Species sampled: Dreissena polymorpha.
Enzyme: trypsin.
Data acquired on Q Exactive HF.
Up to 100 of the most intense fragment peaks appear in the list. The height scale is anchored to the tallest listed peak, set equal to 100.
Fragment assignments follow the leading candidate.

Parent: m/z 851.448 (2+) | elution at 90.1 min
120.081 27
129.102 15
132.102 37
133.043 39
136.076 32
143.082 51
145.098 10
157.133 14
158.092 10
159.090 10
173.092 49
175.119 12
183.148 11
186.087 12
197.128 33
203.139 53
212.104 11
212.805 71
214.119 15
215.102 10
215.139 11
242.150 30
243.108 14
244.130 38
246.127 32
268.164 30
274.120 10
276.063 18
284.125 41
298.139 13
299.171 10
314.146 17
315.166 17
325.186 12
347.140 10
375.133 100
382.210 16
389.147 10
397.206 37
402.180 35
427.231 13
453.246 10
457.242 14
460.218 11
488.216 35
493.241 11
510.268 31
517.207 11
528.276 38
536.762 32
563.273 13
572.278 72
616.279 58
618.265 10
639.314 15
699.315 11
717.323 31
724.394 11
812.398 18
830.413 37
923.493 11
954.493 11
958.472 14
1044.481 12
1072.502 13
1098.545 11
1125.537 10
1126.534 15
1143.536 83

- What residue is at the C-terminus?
  Leucine or isoleucine, L/I.

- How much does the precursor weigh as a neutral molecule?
  1700.881 Da, where the mass equals 2 times (m/z − 1.00728).

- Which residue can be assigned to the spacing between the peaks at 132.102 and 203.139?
  The gap amounts to 71.037; the matching residue is alanine (A) at residue mass 71.037.

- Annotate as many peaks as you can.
  y1+ +L 132.102; y2+ +A 203.139; b2+ +VD 215.102; b3+ +C[Carbamidomethyl] 375.133; b4+ +L 488.216; b5+ +Q 616.279; b6+ +T 717.323; b7+ +L 830.413; b8+ +Q 958.472; b9+ +N 1072.502; b10+ +A 1143.536; b6-H2O+ 699.315; b7-H2O+ 812.398; b10-H2O+ 1125.537; b10-NH3+ 1126.534; a3+ 347.140; a4+ 460.218; int(AAA) 214.119; int(TAA) 244.130; int(NAL) 299.171; int(QNA) 314.146; int(TAAA) 315.166; int(DC[Carbamidomethyl]L) 389.147; int(C[Carbamidomethyl]LQ) 402.180; int(LQNA) 427.231; int(TLQN) 457.242; int(DC[Carbamidomethyl]LQ) 517.207; immonium C(cam) 133.043

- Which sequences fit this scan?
  1) VDC[Carbamidomethyl]LQTLQNALTAAAL, very high

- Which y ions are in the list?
  y1 and y2.

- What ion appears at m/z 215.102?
  m/z 215.102 represents b2+, namely the first 2 residues (VD), charge 1+.

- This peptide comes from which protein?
  F-ATPase delta subunit (DPMN_057212, A0A9D4CUV5), residues 158 to 173.